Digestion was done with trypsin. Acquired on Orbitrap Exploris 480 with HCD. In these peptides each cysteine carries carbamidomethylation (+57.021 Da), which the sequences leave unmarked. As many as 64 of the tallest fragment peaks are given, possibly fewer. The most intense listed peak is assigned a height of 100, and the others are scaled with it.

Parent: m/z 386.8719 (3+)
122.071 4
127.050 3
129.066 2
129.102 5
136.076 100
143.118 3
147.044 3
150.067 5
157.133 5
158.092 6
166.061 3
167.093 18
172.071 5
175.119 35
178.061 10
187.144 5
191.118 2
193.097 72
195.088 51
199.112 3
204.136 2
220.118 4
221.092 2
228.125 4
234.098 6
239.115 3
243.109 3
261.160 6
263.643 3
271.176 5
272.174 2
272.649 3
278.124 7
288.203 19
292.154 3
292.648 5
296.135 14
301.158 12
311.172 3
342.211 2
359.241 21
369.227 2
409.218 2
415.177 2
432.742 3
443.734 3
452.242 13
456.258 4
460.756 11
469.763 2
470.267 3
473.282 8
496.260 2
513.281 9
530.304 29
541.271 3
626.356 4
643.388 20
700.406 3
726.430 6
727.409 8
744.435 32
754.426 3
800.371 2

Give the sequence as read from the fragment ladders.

Precursor m/z 386.8719, charge 3+, neutral mass 1157.594 Da.

y series from the C-terminal end, starting value H2O + H+ (19.018):
y1 175.119: +156.101 = R
y2 288.203: +113.084 = L/I
y3 359.241: +71.038 = A
y4 473.282: +114.041 = N
y5 530.304: +57.022 = G
y6 643.388: +113.084 = L/I
y7 744.435: +101.047 = T
What is left from the last y ion to MH+: 414.17 = residues not identified by this step

b series | from N-terminus | start H+ (1.007):
b2 221.092: +220.085 = perhaps G + Y (order unknown)
b4 415.177: +194.085 = perhaps G + H (order unknown)
b 800.371: +385.194 = residues not identified by this step
End of the b ladder to MH+ - H2O: 340.22 = residues not identified by this step

These singly charged ions give only part of the sequence: <220.085><194.085>TLGNALR. L is written for L/I.

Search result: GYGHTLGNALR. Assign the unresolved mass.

Gap 220.085 -> GY (220.085)
Gap 194.085 -> GH (194.080)
Whole peptide: calculated 1157.594 Da, measured 1157.594.

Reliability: very strong
Peak identities: imm. Y at 136.076, y1-NH3 at 158.092, int. GH-CO at 167.093, int. GN at 172.071, y1 at 175.119, a2 at 193.097, int. GH at 195.088, b2 at 221.092, int. HT at 239.115, int. GNA at 243.109, y2-NH3 at 271.176, int. GHT-H2O at 278.124, y2 at 288.203, int. GHT at 296.135, y3-NH3 at 342.211, y3 at 359.241, int. GHTL at 409.218, b4 at 415.177, y8-NH3(2+) at 432.742, y4-NH3 at 456.258, y9-H2O(2+) at 460.756, y9(2+) at 469.763, y4 at 473.282, y5-NH3 at 513.281, y5 at 530.304, y6-NH3 at 626.356, y6 at 643.388, y7-H2O at 726.430, y7-NH3 at 727.409, y7 at 744.435, b8 at 800.371